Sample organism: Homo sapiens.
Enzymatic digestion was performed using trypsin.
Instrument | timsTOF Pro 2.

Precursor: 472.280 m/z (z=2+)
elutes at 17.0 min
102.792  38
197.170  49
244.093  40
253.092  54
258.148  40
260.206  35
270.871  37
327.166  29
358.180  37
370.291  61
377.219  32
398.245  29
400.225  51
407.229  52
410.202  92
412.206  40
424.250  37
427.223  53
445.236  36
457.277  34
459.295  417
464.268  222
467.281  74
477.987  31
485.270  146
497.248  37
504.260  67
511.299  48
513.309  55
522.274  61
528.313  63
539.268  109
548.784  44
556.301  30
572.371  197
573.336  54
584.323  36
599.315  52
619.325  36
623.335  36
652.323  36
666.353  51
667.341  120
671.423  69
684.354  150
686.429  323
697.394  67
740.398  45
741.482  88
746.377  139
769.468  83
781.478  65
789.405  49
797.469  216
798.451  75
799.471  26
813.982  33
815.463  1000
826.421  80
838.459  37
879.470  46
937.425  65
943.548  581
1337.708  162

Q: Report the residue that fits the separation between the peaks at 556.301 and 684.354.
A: Spacing 128.053 -> glutamine (Q), residue mass 128.059.

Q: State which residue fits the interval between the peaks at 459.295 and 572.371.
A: The step is 113.076; leucine or isoleucine (L/I) has residue mass 113.084 and matches it.

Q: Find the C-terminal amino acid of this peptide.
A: Lysine (K)

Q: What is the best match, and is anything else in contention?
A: KENIAQLK
Match probability: 99%
Other contenders: none

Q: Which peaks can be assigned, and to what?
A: y(4) = 459.295, y(5) = 572.371, y(6) = 686.429, y(7) = 815.463, b(2) = 258.148, b(4) = 485.270, b(5) = 556.301, b(6) = 684.354, y(7)-NH3 = 798.451, b(6)-H2O = 666.353, b(6)-NH3 = 667.341, a(4) = 457.277, a(5) = 528.313, int(EN) = 244.093

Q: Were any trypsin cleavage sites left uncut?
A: The missed-cleavage count is 1, with no cut after K1.